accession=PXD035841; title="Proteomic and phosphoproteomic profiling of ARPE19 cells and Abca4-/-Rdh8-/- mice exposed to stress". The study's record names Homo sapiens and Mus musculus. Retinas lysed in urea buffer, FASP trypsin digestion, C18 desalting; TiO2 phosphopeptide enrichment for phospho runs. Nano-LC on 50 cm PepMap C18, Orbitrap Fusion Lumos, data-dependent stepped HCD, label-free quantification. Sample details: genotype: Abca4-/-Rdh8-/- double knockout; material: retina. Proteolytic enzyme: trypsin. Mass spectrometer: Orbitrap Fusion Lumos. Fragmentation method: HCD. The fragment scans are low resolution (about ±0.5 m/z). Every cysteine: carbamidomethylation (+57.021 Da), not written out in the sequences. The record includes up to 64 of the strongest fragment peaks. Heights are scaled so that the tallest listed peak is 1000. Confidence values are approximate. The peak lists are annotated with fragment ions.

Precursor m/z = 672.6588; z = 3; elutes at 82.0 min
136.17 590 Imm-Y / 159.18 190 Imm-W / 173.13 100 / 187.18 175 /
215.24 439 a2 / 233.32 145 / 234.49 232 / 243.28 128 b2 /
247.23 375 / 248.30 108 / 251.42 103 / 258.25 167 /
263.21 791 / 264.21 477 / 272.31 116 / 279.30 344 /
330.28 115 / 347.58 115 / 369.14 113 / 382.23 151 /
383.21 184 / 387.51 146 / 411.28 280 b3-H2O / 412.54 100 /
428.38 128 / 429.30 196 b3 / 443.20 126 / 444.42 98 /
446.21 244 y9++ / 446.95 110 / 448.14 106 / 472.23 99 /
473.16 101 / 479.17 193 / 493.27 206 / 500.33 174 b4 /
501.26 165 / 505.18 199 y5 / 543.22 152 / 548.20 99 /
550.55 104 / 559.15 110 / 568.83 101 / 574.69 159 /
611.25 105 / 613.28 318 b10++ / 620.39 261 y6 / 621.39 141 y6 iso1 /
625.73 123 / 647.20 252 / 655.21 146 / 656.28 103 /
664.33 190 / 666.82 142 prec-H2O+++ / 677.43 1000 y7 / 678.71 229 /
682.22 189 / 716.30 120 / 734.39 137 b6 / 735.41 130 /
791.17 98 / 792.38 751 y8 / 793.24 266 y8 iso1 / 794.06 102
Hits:
- LEWAFSLYDVDGN(+0.98)GTISK (0.98)
PTMs: deamidation on N13; Chemical formula: C92H134N20O31; Explained intensity: 41%; Bonds covered: 9 of 17; Observed mass: 2014.955 Da; Stretches of unproven order: L1-E2, F5-S6, L7-D9, G14-K18